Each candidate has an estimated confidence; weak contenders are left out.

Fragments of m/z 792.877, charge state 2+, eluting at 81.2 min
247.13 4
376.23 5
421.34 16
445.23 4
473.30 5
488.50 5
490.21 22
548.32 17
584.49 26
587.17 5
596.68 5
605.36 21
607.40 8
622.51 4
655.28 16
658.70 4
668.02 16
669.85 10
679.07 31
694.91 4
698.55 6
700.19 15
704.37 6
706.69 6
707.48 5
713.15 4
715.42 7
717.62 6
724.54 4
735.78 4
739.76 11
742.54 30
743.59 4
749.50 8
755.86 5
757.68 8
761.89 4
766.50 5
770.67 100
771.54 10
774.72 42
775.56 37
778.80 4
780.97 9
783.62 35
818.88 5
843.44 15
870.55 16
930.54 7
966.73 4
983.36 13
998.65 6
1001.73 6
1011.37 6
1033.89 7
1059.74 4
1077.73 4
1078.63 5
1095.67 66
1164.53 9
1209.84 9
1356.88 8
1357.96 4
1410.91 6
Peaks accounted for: 421.34 is y3, 584.49 is y4, 655.28 is y5, 742.54 is y6, 870.55 is y7, 998.65 is y8, 1095.67 is y9, 548.32 is y9++, 1209.84 is y10, 605.36 is y10++, 669.85 is y11++, 247.13 is b2, 376.23 is b3, 490.21 is b4, 587.17 is b5, 715.42 is b6, 843.44 is b7, 930.54 is b8, 1164.53 is b10, 1410.91 is b12, 724.54 is y6-H2O, 1077.73 is y9-H2O, 1078.63 is y9-NH3, 473.30 is b4-NH3, 983.36 is b9-H2O, 783.62 is parent-H2O++, 743.59 is y6 isotope
Likeliest peptide: [+26.0157]-YGENPQQSAYFVR 0.85
Modified residues: an acetaldehyde adduct on the N-terminus
Calculated monoisotopic mass: 1583.7369 Da
Share of listed intensity explained: 48%
Source protein: Bifunctional purine biosynthesis protein PurH (purH, A6QFT1)
Position in protein: 197-209
Organism: Staphylococcus aureus
Measured neutral mass: 1583.739 Da

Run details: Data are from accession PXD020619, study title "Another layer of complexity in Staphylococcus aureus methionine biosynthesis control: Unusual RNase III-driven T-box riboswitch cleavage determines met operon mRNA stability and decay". Organism of origin: Staphylococcus aureus subsp. aureus str. Newman. Proteins were subjected to digestion with trypsin. For these spectra the fragmentation method was CID. MS2 resolution: low (0.5 m/z tolerance).